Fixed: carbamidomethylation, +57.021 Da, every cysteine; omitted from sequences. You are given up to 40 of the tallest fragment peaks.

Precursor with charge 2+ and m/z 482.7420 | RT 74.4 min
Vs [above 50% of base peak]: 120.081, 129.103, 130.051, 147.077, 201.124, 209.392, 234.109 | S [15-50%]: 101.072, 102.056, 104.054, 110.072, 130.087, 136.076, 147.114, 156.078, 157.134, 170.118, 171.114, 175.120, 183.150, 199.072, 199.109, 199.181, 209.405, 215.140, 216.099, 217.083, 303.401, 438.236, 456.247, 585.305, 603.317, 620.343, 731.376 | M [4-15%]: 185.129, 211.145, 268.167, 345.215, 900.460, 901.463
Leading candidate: TPIGSFQSQ
Posterior probability: 0.99
Other possibilities: none close
Modifications: none
Elemental formula: C42H65N11O15
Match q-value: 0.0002
Source protein: Acetyl-CoA acetyltransferase 1, isoform A (Acat1, Q9W3N9)
Precursor neutral mass: 963.469 Da
Cleavage: one end was not made by the enzyme
Fragment assignments: 147.077 is y(1) | 234.109 is y(2) | 199.109 is b(2) | 456.247 is b(5) | 603.317 is b(6) | 731.376 is b(7) | 130.051 is y(1)-NH3 | 216.099 is y(2)-H2O | 217.083 is y(2)-NH3 | 438.236 is b(5)-H2O | 585.305 is b(6)-H2O | 171.114 is a(2) | 183.150 is internal PI-CO | 211.145 is internal PI | 268.167 is internal PIG | 101.072 is imm Q | 120.081 is imm F

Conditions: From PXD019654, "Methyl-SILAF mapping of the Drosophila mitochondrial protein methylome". Taxonomy: Drosophila melanogaster. The peptides result from digestion with trypsin. For these spectra the fragmentation method was HCD.